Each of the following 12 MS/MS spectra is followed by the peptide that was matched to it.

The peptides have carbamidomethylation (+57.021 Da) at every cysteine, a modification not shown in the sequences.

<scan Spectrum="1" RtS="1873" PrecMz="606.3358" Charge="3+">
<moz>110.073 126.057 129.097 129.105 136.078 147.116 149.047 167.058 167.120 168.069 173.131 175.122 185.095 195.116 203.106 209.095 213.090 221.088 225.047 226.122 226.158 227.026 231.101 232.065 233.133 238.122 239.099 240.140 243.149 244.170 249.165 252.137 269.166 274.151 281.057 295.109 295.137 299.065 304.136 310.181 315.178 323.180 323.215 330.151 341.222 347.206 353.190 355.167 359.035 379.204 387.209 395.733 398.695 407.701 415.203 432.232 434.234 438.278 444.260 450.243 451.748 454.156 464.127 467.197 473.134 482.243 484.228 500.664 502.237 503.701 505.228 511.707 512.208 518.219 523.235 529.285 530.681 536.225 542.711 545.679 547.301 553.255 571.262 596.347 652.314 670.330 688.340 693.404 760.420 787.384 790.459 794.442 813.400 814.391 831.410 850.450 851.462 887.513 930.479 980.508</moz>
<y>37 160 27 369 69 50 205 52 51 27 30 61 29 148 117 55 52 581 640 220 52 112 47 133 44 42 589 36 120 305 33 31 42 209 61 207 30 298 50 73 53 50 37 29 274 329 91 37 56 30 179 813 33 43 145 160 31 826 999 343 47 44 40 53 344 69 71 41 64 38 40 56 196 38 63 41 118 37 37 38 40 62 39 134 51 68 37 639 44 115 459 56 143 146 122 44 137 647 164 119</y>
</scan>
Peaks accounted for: y(1) +K at 147.12 | y(2) +P at 244.17 | y(3) +P at 341.22 | y(4) +P at 438.28 | y(7) +ASP at 693.40 | y(7)(2+) at 347.21 | y(8) +P at 790.46 | y(8)(2+) at 395.73 | y(1)-H2O at 129.11 | y(2)-H2O at 226.16 | y(3)-H2O at 323.22 | PASP internal at 353.19 | SPPP internal at 379.20 | PASPP internal at 450.24
Peptide matches:
#1 (ac)-ETTGAGQKIVPASPPPPK (good)

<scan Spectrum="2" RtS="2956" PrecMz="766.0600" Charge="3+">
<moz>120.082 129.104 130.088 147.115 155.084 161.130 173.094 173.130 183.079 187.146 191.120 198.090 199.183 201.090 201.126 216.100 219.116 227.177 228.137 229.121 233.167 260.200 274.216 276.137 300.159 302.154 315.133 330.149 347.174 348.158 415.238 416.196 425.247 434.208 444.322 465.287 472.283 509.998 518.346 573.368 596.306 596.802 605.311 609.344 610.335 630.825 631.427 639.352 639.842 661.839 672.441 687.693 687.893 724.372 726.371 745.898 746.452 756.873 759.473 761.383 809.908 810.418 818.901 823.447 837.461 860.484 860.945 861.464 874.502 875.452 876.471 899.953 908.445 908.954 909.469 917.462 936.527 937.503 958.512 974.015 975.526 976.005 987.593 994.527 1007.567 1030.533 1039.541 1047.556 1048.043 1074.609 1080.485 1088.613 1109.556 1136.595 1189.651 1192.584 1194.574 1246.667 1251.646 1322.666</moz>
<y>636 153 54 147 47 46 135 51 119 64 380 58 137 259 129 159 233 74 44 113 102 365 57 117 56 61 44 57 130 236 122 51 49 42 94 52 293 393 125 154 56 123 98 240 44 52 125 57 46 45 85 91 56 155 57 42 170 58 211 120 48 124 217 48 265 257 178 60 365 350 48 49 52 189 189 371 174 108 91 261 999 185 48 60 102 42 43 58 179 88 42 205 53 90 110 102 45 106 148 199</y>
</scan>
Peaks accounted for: y(1) +K at 147.12 | y(2) +L at 260.20 | y(4) +PD at 472.28 | y(5) +H at 609.34 | y(6) +D at 724.37 | y(7) +L at 837.46 | y(8) +V at 936.53 | y(9) +A at 1007.57 | y(10) +E at 1136.60 | y(11) +D at 1251.65 | y(12) +A at 1322.67 | y(12)(2+) at 661.84 | y(14)(2+) +AQ at 761.38 | y(15)(2+) +D at 818.90 | y(16)(2+) +L at 875.45 | y(18)(2+) +SL at 975.53 | y(19)(2+) +Q at 1039.54 | b(2) +AF at 219.12 | b(3) +Q at 347.17 | b(4) +S at 434.21 | y(1)-H2O at 129.10 | y(1)-NH3 at 130.09 | y(15)-H2O(2+) at 809.91 | y(19)-H2O(2+) at 1030.53 | b(3)-NH3 at 330.15 | b(4)-H2O at 416.20 | a(2) at 191.12 | LDA internal at 300.16 | DAQ internal at 315.13 | imm(F) at 120.08
Peptide matches:
#1 AFQSLLDAQADEAVLDHPDLK (firm)

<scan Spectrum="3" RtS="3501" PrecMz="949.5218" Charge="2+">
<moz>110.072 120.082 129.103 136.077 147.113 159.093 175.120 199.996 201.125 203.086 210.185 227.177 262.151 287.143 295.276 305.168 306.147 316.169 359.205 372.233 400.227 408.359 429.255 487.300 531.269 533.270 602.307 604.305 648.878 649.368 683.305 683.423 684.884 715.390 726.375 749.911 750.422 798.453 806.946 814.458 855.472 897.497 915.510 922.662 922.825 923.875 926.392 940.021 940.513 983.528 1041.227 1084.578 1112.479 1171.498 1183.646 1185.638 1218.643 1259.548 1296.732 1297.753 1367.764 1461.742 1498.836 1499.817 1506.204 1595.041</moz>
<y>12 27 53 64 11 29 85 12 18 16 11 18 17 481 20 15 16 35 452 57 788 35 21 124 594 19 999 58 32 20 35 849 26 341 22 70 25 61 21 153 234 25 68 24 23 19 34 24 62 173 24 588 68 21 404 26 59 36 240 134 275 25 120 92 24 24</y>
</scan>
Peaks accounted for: y(1) +R at 175.12 | y(2) +S at 262.15 | y(3) +P at 359.21 | y(4) +K at 487.30 | y(6) +PV at 683.42 | y(7) +D at 798.45 | y(8) +G at 855.47 | y(9) +Q at 983.53 | y(10) +T at 1084.58 | y(11) +V at 1183.65 | y(12) +L at 1296.73 | y(13) +A at 1367.76 | y(14)(2+) +M at 749.91 | b(2) +(ac)-ML at 287.14 | b(3) +L at 400.23 | b(4) +M at 531.27 | b(5) +A at 602.31 | b(6) +L at 715.39 | b(7) +V at 814.46 | b(8) +T at 915.51 | b(8)-H2O at 897.50 | a(3) at 372.23 | precursor-H2O(2+) at 940.51 | VT internal at 201.13 | MA internal at 203.09 | LL internal at 227.18 | LMA internal at 316.17 | LLMA internal at 429.26
Peptide matches:
#1 (ac)-MLLMALVTQGDPVKPSR (firm)

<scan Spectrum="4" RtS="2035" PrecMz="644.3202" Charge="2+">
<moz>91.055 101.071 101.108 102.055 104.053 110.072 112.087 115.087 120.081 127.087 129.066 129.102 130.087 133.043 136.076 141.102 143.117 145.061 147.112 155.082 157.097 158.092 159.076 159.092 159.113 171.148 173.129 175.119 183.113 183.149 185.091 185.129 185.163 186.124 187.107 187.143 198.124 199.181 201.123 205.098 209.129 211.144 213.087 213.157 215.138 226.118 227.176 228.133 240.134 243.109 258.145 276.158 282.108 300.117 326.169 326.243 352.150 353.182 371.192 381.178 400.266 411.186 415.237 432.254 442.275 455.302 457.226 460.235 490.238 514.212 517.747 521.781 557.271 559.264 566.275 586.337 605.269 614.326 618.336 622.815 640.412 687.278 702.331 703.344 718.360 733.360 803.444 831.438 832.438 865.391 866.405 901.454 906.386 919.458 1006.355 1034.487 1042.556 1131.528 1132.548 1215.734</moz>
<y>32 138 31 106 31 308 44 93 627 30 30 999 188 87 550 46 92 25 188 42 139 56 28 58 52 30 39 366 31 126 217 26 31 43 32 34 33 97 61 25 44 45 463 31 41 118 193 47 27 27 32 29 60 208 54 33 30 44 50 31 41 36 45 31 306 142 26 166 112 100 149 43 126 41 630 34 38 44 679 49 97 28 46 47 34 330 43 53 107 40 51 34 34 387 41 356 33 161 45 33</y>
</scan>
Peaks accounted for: y(1) +K at 147.11 | y(2) +E at 276.16 | y(3) +R at 432.25 | y(4) +W at 618.34 | y(5) +D at 733.36 | y(6) +V at 832.44 | y(7) +S at 919.46 | y(7)(2+) at 460.24 | y(8) +D at 1034.49 | y(8)(2+) at 517.75 | y(9) +P at 1131.53 | y(9)(2+) at 566.28 | b(1) +(carb)-L at 157.10 | y(1)-NH3 at 130.09 | y(2)-H2O at 258.15 | y(7)-H2O at 901.45 | y(9)-H2O(2+) at 557.27 | a(1) at 129.10 | SV-CO internal at 159.11 | PD-CO internal at 185.09 | SV internal at 187.11 | PD internal at 213.09 | PDS-H2O internal at 282.11 | PDS internal at 300.12 | PDSVD internal at 514.21 | imm(K) at 101.11 | imm(E) at 102.06 | imm(R-NH3) at 112.09 | imm(W) at 159.09
Peptide matches:
#1 (carb)-LPDSVDWREK (firm)

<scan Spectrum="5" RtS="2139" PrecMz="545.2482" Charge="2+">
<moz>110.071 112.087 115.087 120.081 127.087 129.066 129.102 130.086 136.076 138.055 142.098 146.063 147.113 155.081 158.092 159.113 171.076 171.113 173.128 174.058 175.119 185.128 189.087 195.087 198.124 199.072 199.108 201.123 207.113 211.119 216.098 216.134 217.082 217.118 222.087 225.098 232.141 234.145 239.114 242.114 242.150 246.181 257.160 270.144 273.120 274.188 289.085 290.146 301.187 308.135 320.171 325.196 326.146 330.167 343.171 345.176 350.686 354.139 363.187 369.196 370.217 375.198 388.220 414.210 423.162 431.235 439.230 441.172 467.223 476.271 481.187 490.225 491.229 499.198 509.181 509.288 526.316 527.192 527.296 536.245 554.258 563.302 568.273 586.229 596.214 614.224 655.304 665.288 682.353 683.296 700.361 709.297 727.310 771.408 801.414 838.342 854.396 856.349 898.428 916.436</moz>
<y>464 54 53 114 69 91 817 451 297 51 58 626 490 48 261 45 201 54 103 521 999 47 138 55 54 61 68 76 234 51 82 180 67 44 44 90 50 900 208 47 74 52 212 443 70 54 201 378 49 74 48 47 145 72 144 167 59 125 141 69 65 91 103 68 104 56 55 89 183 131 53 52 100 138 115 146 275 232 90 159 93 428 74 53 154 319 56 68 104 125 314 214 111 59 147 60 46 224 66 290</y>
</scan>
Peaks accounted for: y(1) +K at 147.11 | y(2) +S at 234.15 | y(3) +E at 363.19 | y(4) +L at 476.27 | y(5) +S at 563.30 | y(6) +H at 700.36 | y(6)(2+) at 350.69 | y(7) +T at 801.41 | y(8) +D at 916.44 | b(1) +(ac)-M at 174.06 | b(2) +D at 289.09 | b(4) +TH at 527.19 | b(5) +S at 614.22 | b(6) +L at 727.31 | b(7) +E at 856.35 | y(1)-H2O at 129.10 | y(1)-NH3 at 130.09 | y(2)-H2O at 216.13 | y(2)-NH3 at 217.12 | y(3)-H2O at 345.18 | y(6)-H2O at 682.35 | y(8)-H2O at 898.43 | b(4)-H2O at 509.18 | b(5)-H2O at 596.21 | b(6)-H2O at 709.30 | b(7)-H2O at 838.34 | a(1) at 146.06 | a(4) at 499.20 | a(5) at 586.23 | precursor-H2O(2+) at 536.25 | SL-CO internal at 173.13 | DT-CO internal at 189.09 | DT-H2O internal at 199.07 | SL internal at 201.12 | TH-CO internal at 211.12 | DT internal at 217.08 | HS internal at 225.10 | TH internal at 239.11 | THS-H2O internal at 308.14 | THS internal at 326.15 | SLE internal at 330.17 | DTH internal at 354.14 | THSL internal at 439.23 | DTHS internal at 441.17 | HSLE internal at 467.22 | imm(H) at 110.07
Peptide matches:
#1 (ac)-MDTHSLESK (firm)

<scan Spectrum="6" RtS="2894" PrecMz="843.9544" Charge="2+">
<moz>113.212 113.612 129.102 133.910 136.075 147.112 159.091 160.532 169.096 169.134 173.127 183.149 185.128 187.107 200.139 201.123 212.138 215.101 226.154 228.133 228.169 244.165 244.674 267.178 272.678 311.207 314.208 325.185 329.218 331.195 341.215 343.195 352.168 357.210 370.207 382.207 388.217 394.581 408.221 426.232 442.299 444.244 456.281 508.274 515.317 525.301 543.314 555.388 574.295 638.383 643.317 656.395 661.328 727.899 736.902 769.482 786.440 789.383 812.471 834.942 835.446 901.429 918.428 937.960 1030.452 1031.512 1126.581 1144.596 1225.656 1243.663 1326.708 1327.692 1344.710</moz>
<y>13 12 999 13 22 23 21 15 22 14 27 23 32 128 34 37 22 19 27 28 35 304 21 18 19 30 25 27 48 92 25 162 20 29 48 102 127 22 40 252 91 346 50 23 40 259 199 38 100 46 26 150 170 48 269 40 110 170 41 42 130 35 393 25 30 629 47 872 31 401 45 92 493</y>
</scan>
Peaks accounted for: y(1) +K at 147.11 | y(2) +P at 244.17 | y(3) +S at 331.20 | y(4) +G at 388.22 | y(5) +W at 574.30 | y(6) +S at 661.33 | y(7) +Q at 789.38 | y(8) +E at 918.43 | y(9) +I at 1031.51 | y(10) +I at 1144.60 | y(11) +V at 1243.66 | y(12) +T at 1344.71 | b(7) at 769.48 | y(1)-H2O at 129.10 | y(2)-H2O at 226.15 | y(4)-H2O at 370.21 | y(6)-H2O at 643.32 | y(10)-H2O at 1126.58 | y(11)-H2O at 1225.66 | y(12)-H2O at 1326.71 | y(12)-NH3 at 1327.69 | b(2)-NH3 at 169.10 | precursor-NH3(2+) at 835.45 | TV-CO internal at 173.13 | TV internal at 201.12 | TVI internal at 314.21 | imm(W) at 159.09
Peptide matches:
#1 KGR(cit)TVIIEQSWGSPK (good)

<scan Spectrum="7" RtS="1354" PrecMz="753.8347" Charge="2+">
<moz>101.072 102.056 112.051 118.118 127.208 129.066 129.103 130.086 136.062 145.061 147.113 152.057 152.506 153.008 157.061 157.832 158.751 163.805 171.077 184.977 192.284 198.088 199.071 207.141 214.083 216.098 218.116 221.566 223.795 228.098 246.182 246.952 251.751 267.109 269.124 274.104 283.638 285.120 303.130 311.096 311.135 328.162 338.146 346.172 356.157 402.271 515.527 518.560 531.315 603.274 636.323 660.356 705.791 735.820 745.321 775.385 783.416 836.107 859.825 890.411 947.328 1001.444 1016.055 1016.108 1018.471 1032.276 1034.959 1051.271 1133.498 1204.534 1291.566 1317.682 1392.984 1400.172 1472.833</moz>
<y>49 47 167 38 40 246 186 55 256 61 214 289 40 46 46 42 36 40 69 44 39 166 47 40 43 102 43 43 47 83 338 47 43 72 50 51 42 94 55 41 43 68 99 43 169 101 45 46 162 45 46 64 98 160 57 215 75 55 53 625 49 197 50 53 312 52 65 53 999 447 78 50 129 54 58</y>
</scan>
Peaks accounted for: y(1) +K at 147.11 | y(2) +V at 246.18 | y(4) +GV at 402.27 | y(5) +E at 531.32 | y(6) +E at 660.36 | y(7) +D at 775.39 | y(8) +D at 890.41 | y(9) +Q at 1018.47 | y(10) +D at 1133.50 | y(11) +A at 1204.53 | y(12) +S at 1291.57 | b(2) +AG at 129.07 | b(3) +S at 216.10 | b(4) +S at 303.13 | y(1)-H2O at 129.10 | y(1)-NH3 at 130.09 | y(9)-NH3 at 1001.44 | b(3)-H2O at 198.09 | b(4)-H2O at 285.12 | b(5)-H2O at 356.16 | a(2) at 101.07 | precursor-NH3(2+) at 745.32 | GS internal at 145.06 | SAD internal at 274.10 | imm(E) at 102.06
Peptide matches:
#1 AGSSADQDDEEGVVK (firm)

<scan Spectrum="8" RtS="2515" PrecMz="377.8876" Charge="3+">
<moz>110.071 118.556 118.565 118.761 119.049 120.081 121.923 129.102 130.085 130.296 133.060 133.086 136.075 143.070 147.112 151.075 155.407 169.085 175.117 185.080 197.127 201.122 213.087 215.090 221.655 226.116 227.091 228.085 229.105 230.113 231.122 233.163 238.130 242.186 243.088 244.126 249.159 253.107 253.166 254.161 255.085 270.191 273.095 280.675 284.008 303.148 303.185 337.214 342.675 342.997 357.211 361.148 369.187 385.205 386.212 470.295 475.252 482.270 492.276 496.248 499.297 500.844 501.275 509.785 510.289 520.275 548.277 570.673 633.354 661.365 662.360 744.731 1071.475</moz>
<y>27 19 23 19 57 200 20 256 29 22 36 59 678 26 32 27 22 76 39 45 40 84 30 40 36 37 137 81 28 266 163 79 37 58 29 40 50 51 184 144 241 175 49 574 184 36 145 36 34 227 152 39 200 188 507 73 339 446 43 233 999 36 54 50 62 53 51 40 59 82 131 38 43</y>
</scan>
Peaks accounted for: y(1) +N at 133.06 | y(2) +P at 230.11 | y(3) +R at 386.21 | y(4) +I at 499.30 | y(5) +Y at 662.36 | y(8)(2+) +KDL at 509.79 | b(2) +LK at 242.19 | b(3) +D at 357.21 | b(4) +L at 470.30 | b(5) +Y at 633.35 | y(2)-NH3 at 213.09 | y(3)-NH3 at 369.19 | y(4)-NH3 at 482.27 | y(8)-NH3(2+) at 501.28 | KD internal at 244.13 | RP internal at 254.16 | IR internal at 270.19 | KDLY internal at 520.28 | imm(Y) at 136.08 | y(8)(2+) 13C at 510.29
Peptide matches:
#1 LKDLYIRPN (firm)

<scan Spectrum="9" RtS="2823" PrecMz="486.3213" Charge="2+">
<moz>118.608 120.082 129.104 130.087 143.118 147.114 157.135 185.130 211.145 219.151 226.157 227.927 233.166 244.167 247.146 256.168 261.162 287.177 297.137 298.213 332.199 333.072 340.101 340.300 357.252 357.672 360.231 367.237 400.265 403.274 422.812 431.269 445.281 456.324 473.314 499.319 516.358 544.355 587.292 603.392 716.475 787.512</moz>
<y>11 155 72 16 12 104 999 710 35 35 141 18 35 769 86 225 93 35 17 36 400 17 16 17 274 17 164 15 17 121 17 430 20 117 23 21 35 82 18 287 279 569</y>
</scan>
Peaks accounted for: y(1) +K at 147.11 | y(2) +P at 244.17 | y(3) +L at 357.25 | y(4) +V at 456.32 | y(5) +F at 603.39 | y(6) +L at 716.48 | y(7) +A at 787.51 | b(2) +AL at 185.13 | b(3) +A at 256.17 | y(1)-H2O at 129.10 | y(1)-NH3 at 130.09 | y(2)-H2O at 226.16 | a(2) at 157.14 | LP internal at 211.15 | FV-CO internal at 219.15 | LF-CO internal at 233.17 | FV internal at 247.15 | LF internal at 261.16 | LAL internal at 298.21 | ALF internal at 332.20 | LFV internal at 360.23 | ALFV internal at 431.27 | LALF internal at 445.28 | LFVL internal at 473.31 | imm(F) at 120.08
Peptide matches:
#1 ALALFVLPK (firm)

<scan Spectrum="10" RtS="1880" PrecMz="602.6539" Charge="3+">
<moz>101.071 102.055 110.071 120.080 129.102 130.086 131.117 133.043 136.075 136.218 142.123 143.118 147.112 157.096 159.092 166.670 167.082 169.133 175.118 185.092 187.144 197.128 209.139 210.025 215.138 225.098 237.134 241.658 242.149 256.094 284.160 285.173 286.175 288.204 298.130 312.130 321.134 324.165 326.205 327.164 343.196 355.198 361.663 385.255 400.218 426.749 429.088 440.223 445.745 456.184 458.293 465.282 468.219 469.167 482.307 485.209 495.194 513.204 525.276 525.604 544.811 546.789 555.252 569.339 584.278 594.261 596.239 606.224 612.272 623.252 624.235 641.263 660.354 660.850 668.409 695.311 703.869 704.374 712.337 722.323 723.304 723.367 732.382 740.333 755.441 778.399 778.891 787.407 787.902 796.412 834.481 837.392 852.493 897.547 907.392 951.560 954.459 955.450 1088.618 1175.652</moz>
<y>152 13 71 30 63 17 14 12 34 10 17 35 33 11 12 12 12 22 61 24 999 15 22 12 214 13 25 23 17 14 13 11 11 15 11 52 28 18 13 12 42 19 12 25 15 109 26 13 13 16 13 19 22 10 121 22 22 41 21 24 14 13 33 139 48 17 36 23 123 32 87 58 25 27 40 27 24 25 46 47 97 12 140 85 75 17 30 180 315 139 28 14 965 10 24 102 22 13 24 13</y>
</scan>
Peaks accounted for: y(1) +R at 175.12 | y(2) +I at 288.20 | y(3) +P at 385.26 | y(4) +P at 482.31 | y(4)(2+) at 241.66 | y(5) +S at 569.34 | y(5)(2+) at 285.17 | y(6) +V at 668.41 | y(7) +S at 755.44 | y(8) +P at 852.49 | y(8)(2+) at 426.75 | y(9) +V at 951.56 | y(10) +H at 1088.62 | y(10)(2+) at 544.81 | y(11) +S at 1175.65 | y(13)(2+) +GS at 660.35 | y(14)(2+) +S at 703.87 | y(15)(2+) +G at 732.38 | y(16)(2+) +Q at 796.41 | b(2) +TI at 215.14 | b(3) +Q at 343.20 | b(4) +G at 400.22 | b(10) at 954.46 | y(4)-NH3 at 465.28 | y(8)-H2O at 834.48 | y(16)-H2O(2+) at 787.41 | y(16)-NH3(2+) at 787.90 | b(2)-H2O at 197.13 | a(2) at 187.14 | PS-CO internal at 157.10 | PS-H2O internal at 167.08 | PS internal at 185.09 | HV-CO internal at 209.14 | SH internal at 225.10 | HV internal at 237.13 | IQ internal at 242.15 | VPS internal at 284.16 | SSH internal at 312.13 | SHV internal at 324.17 | imm(Q) at 101.07 | imm(H) at 110.07 | y(13)(2+) 13C at 660.85 | y(14)(2+) 13C at 704.37
Peptide matches:
#1 TIQGSGSSHVPSVSPPIR (firm)

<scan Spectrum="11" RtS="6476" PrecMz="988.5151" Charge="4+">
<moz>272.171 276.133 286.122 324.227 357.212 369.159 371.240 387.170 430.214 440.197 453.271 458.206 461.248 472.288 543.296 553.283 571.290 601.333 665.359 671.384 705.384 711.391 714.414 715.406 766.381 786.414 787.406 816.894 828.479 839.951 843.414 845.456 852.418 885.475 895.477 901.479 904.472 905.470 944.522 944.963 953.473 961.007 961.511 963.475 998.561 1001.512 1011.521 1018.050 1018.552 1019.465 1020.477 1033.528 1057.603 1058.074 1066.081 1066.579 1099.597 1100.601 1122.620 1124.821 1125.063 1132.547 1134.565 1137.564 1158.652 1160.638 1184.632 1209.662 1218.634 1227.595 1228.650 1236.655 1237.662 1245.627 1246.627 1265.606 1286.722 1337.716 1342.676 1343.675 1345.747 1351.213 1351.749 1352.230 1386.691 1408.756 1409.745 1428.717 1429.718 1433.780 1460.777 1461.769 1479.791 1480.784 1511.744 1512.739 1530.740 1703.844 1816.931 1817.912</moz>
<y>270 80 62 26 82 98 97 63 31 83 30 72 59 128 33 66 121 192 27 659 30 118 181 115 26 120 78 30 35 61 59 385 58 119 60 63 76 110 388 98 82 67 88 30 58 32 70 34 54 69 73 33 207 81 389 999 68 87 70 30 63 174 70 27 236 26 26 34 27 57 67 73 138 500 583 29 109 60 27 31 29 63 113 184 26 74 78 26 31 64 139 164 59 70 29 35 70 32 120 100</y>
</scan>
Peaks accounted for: y(2) +PR at 272.17 | y(3) +V at 371.24 | y(4) +T at 472.29 | y(5) +E at 601.33 | y(6) +L at 714.41 | y(7) +M at 845.46 | y(8) +V at 944.52 | y(9) +L at 1057.60 | y(10) +T at 1158.65 | y(11) +Q at 1286.72 | y(12) +F at 1433.78 | b(11) at 1246.63 | b(17) at 1816.93 | y(15)-H2O at 1817.91
Peptide matches:
#1 FRNSQEEKAGVVSTGLIQNGDWTFQTLVMLETVPR (good)

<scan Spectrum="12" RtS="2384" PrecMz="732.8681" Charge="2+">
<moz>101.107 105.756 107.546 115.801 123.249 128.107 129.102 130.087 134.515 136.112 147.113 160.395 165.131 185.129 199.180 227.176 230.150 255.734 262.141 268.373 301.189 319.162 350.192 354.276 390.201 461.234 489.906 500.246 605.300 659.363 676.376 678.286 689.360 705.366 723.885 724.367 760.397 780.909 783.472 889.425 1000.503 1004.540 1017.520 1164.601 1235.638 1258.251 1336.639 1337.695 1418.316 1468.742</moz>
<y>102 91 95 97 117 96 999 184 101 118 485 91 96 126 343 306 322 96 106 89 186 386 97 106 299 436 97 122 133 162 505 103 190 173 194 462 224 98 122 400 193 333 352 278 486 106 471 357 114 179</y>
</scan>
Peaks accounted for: y(1) +K at 147.11 | y(2) +D at 262.14 | y(3) +G at 319.16 | y(4) +A at 390.20 | y(5) +A at 461.23 | y(8) +ALD at 760.40 | y(9) +E at 889.43 | y(13) at 1336.64 | b(2) +KT at 230.15 | b(3) +A at 301.19 | b(6) +FQE at 705.37 | y(1)-H2O at 129.10 | y(1)-NH3 at 130.09 | y(10)-H2O(2+) at 500.25 | a(1) at 101.11 | precursor-NH3(2+) at 724.37
Peptide matches:
#1 KTAFQEALDAAGDK (firm)

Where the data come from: Organism(s): Homo sapiens. Peptide fragmentation: HCD.